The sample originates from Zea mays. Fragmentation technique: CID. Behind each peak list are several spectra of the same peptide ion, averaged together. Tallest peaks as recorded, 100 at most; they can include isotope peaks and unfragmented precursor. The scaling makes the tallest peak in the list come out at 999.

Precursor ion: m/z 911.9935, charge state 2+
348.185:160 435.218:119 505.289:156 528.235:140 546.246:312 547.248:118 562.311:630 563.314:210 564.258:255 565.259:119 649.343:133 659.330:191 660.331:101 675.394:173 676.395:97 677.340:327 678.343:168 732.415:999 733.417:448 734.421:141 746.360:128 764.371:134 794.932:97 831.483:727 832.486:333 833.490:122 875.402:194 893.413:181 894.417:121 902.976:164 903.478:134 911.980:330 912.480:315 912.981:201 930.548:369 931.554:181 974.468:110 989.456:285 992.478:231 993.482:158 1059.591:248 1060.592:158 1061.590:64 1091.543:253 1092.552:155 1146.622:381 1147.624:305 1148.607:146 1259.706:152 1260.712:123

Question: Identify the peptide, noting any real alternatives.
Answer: SFLSELSEVVGIGSASIK
Confidence: very strong
Alternative assignments: none close

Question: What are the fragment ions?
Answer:
y8 732.42
y9 831.48
y6 562.31
y8+i 733.42
y12 1146.62
y10 930.55
y9+i 832.49
prec^2 911.98
b6 677.34
prec^2+i 912.48
b5-H2O 546.25
y12+i 1147.62
b5 564.26
b10 1091.54
y11 1059.59
b9 992.48
y6+i 563.31
prec^2+2i 912.98
b8-H2O 875.40
b6-H2O 659.33
b8 893.41
y10+i 931.55
y7 675.39
b6+i 678.34
prec-H2O^2 902.98
b3 348.19
y11+i 1060.59
b9+i 993.48
y5 505.29
b10+i 1092.55
y13 1259.71
y8+2i 734.42
b7 764.37
prec-H2O^2+i 903.48
a6 649.34
b7-H2O 746.36
y13+i 1260.71
y9+2i 833.49
b8+i 894.42
b4 435.22
b5+i 565.26
b5-H2O+i 547.25
b9-H2O 974.47
b6-H2O+i 660.33
y7+i 676.40
y16^2 794.93
y11+2i 1061.59

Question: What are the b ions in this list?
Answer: b3, b4, b5, b6, b7, b8, b9 and b10.

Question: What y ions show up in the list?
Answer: y5, y6, y7, y8, y9, y10, y11, y12, y13 and y16.

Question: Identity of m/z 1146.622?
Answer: You are looking at y12 at m/z 1146.622, which corresponds to the last 12 residues (SEVVGIGSASIK), charge 1+.

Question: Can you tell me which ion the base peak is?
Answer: The ion y8 gives the peak at m/z 732.415; it corresponds to the last 8 residues (GIGSASIK), charge 1+.